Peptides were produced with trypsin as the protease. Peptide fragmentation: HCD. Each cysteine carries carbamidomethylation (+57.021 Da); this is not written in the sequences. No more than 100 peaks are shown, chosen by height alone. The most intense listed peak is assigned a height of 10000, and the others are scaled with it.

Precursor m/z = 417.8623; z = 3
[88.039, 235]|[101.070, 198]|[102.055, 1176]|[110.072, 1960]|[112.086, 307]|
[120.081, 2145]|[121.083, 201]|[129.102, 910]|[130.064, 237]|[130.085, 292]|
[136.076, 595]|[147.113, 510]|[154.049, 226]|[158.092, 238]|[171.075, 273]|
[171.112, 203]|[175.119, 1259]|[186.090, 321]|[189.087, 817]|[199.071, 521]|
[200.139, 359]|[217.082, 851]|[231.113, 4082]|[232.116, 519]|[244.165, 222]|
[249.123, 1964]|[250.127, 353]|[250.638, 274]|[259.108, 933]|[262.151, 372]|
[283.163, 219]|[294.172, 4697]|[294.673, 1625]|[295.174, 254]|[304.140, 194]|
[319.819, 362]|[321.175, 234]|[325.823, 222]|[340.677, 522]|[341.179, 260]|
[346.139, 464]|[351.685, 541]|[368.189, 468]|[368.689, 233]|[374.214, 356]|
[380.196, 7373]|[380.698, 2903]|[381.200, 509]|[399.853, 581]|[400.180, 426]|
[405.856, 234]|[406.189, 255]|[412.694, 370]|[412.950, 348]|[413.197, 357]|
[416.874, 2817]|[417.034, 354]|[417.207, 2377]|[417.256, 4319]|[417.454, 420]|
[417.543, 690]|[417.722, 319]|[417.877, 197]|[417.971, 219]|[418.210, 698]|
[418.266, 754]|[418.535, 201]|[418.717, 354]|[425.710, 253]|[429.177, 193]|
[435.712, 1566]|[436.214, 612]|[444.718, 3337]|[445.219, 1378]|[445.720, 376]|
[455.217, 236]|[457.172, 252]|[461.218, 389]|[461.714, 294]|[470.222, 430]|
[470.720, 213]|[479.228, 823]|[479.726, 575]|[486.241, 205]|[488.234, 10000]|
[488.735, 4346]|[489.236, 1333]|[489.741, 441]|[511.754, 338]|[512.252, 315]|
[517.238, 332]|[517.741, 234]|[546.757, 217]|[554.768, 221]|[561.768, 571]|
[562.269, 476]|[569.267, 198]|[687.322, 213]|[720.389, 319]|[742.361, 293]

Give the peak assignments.
175.119 → y1 +R
374.214 → y4 +GAA
294.172 → y6 2+ +GR
351.685 → y7 2+ +D
380.196 → y8 2+ +G
444.718 → y9 2+ +E
488.234 → y10 2+ +S
325.823 → y10 3+
561.768 → y11 2+ +F
158.092 → y1-NH3
742.361 → y8-NH3
435.712 → y9-H2O 2+
479.228 → y10-H2O 2+
259.108 → b2-H2O
346.139 → b3-H2O
102.055 → a1
249.123 → a2
189.087 → int. SE-CO
199.071 → int. SE-H2O
217.082 → int. SE
88.039 → immonium D
112.086 → immonium R-NH3
120.081 → immonium F
121.083 → immonium F iso1
250.127 → a2 iso1
294.673 → y6 2+ iso1
295.174 → y6 2+ iso2
380.698 → y8 2+ iso1
381.200 → y8 2+ iso2
436.214 → y9-H2O 2+ iso1
445.219 → y9 2+ iso1
445.720 → y9 2+ iso2
479.726 → y10-H2O 2+ iso1
488.735 → y10 2+ iso1
489.236 → y10 2+ iso2
489.741 → y10 2+ iso3
562.269 → y11 2+ iso1

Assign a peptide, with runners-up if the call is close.
  EFSEGDGRGAAR [secure, 99%]